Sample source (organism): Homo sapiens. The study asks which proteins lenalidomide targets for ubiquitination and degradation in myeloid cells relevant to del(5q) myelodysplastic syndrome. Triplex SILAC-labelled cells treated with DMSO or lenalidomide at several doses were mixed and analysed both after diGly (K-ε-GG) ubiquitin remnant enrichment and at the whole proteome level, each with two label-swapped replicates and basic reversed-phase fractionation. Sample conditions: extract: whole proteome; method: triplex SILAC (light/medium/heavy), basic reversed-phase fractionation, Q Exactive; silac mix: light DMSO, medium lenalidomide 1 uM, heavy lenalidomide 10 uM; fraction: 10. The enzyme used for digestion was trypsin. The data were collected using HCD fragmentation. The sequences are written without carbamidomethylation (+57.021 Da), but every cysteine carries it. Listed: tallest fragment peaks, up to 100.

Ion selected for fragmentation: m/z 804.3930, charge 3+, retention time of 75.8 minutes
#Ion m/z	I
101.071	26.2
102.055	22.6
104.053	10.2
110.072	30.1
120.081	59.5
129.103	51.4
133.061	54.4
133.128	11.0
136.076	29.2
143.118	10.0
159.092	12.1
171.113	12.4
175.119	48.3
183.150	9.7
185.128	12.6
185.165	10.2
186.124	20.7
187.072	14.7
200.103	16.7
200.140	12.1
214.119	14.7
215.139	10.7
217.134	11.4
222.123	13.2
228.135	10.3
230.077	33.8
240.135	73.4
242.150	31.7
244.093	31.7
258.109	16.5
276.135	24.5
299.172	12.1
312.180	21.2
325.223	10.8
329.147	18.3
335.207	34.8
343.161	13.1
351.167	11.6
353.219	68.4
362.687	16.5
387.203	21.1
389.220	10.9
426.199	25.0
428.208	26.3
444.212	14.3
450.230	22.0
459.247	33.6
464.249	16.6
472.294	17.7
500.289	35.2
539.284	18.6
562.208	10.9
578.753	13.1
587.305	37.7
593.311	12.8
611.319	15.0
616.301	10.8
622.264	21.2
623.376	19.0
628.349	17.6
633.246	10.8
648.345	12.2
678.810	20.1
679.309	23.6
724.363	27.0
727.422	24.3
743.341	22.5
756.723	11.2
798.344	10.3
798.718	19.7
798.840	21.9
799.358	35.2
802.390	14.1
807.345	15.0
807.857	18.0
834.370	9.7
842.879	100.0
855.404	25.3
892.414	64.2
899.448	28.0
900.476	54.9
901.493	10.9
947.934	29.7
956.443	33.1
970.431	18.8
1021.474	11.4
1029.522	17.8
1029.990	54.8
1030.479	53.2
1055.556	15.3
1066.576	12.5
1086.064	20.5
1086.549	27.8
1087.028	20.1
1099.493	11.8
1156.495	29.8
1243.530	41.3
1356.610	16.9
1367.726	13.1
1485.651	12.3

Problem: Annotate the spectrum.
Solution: y1 at 175.119, y2 at 312.180, y3 at 459.247, y4 at 587.305, y5 at 724.363, y5²⁺ at 362.687, y6 at 855.404, y6²⁺ at 428.208, y7 at 970.431, y9 at 1156.495, y9²⁺ at 578.753, y10 at 1243.530, y10²⁺ at 622.264, y11 at 1356.610, y11²⁺ at 678.810, y12 at 1485.651, y12²⁺ at 743.341, y14²⁺ at 842.879, y15²⁺ at 892.414, y16²⁺ at 956.443, y17²⁺ at 1029.990, b2 at 240.135, b3 at 353.219, b4 at 500.289, b5 at 628.349, b6 at 727.422, b9 at 1055.556, y13-NH3²⁺ at 798.840, y14-NH3²⁺ at 834.370, y16-NH3²⁺ at 947.934, y17-NH3²⁺ at 1021.474, b2-H2O at 222.123, b3-H2O at 335.207, b5-NH3 at 611.319, b12-NH3²⁺ at 648.345, a3 at 325.223, a4 at 472.294, prec-NH3³⁺ at 798.718, internal-VA-CO at 143.118, internal-VA at 171.113, internal-GE at 187.072, internal-AQ at 200.103, internal-QV-CO at 200.140, internal-QV at 228.135, internal-QE at 258.109, internal-FQ at 276.135, internal-QVA at 299.172, internal-AQE at 329.147, internal-IFQ at 389.220, imm. Q at 101.071, imm. E at 102.055, imm. M at 104.053, imm. H at 110.072, imm. F at 120.081, y11²⁺+i at 679.309

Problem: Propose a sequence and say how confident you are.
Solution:
#1 (-17.03)-QKIFQVAQELSGEDMHQFHR, high, 99%

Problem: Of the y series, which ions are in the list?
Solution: y1, y2, y3, y4, y5, y6, y7, y9, y10, y11, y12, y14, y15, y16 and y17.

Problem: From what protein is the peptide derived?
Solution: Translin-associated protein X (TSNAX, Q99598), residues 99 to 118.

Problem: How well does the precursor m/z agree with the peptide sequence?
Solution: Against the calculated m/z of 804.3902, the error is +3.5 ppm.